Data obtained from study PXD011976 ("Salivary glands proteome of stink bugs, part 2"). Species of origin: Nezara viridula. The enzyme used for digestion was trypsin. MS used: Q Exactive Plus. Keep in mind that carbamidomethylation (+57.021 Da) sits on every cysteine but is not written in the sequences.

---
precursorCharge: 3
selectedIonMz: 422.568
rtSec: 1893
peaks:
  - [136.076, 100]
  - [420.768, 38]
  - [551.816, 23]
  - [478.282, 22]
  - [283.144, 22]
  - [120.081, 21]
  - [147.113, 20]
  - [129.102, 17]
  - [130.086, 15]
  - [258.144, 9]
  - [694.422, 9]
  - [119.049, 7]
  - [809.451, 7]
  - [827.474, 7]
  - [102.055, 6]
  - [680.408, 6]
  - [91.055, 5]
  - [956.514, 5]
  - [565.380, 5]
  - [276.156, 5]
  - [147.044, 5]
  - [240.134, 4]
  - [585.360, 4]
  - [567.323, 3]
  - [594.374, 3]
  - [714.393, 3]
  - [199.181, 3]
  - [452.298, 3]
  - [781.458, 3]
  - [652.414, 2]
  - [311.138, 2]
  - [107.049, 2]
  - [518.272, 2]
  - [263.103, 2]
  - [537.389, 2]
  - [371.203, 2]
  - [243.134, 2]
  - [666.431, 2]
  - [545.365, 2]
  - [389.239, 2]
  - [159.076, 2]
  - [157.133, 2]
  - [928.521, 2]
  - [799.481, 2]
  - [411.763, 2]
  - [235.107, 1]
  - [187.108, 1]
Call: YFDVRPVLEK
Reliability: confident
Modifications: none
Calculated mass: 1264.6816 Da
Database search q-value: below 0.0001
Observed mass: 1264.682 Da
Interpreted peaks:
| m/z | ion |
|---|---|
| 147.113 | y1+ |
| 276.156 | y2+ |
| 389.239 | y3+ |
| 585.360 | y5+ |
| 420.768 | y7++ |
| 478.282 | y8++ |
| 551.816 | y9++ |
| 311.138 | b2+ |
| 129.102 | y1-H2O+ |
| 130.086 | y1-NH3+ |
| 258.144 | y2-H2O+ |
| 411.763 | y7-H2O++ |
| 283.144 | a2+ |
| 235.107 | internal FD-CO |
| 243.134 | internal LE |
| 263.103 | internal FD |
| 371.203 | internal DVR |
| 452.298 | internal VRPV |
| 518.272 | internal FDVR |
| 102.055 | imm. E |
| 120.081 | imm. F |
| 136.076 | imm. Y |